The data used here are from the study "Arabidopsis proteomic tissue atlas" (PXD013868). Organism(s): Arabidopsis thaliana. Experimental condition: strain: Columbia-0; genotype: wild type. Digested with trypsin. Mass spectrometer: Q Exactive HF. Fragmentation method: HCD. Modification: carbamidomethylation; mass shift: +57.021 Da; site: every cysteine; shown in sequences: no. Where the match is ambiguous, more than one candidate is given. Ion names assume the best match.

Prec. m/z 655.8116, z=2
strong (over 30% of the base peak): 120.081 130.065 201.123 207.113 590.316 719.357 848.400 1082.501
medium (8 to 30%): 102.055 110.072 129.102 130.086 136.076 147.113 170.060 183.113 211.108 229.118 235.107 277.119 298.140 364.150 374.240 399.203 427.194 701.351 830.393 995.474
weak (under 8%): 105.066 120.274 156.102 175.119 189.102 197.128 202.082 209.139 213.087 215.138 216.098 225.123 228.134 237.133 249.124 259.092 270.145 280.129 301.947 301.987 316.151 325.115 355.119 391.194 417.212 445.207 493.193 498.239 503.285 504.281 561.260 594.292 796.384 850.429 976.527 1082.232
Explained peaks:
147.113 → y1
374.240 → y4
503.285 → y5
590.316 → y6
719.357 → y7
848.400 → y8
995.474 → y9
498.239 → y9^2
1082.501 → y10
229.118 → b2
316.151 → b3
129.102 → y1-H2O
130.086 → y1-NH3
701.351 → y7-H2O
830.393 → y8-H2O
211.108 → b2-H2O
298.140 → b3-H2O
445.207 → b4-H2O
102.055 → a1
201.123 → a2
207.113 → SF-CO internal
228.134 → GGI internal
235.107 → SF internal
249.124 → FE-CO internal
259.092 → EE internal
277.119 → FE internal
364.150 → SFE internal
493.193 → SFEE internal
120.081 → imm(F)
Peptide candidates:
1. EVSFEESEGGIK (almost certain)
Modified residues: none
Formula: C56H87N13O23
Monoisotopic mass: 1309.6038 Da
Matched intensity: 75%
Cleavages seen: 8 of 11
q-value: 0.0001
From protein: (thale cress) hypothetical protein (At5g53310, A0A178UGH0)
Taxon: Arabidopsis thaliana
Precursor neutral mass: 1309.609 Da
Order not shown by the fragments: E1-V2, G9-I11